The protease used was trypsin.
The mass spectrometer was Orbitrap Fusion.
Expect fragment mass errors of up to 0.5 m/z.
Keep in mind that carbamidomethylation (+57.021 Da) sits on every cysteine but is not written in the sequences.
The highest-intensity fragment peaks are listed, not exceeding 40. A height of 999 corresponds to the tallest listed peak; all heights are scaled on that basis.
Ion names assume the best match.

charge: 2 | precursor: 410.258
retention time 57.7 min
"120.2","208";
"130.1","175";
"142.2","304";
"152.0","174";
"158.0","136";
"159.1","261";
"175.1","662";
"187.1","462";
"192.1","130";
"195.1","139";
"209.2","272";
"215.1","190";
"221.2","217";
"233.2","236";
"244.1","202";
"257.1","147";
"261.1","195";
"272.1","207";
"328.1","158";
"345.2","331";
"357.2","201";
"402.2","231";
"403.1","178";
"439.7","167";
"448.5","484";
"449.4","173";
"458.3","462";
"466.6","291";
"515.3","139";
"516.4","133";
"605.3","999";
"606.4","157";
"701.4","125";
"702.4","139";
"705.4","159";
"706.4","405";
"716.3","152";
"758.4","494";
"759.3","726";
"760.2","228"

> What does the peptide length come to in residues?
It has 7 residues.

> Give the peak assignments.
605.3 y5; 175.1 y1; 187.1 a2; 458.3 y4; 706.4 y6; 345.2 y3; 120.2 imm. F; 215.1 b2; 606.4 y5 13C

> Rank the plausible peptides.
LTFLAVR (secure)

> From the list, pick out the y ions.
y1, y3, y4, y5 and y6.

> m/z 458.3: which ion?
The signal at m/z 458.3 corresponds to y4, namely the last 4 residues (LAVR), charge 1+.

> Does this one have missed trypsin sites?
None present.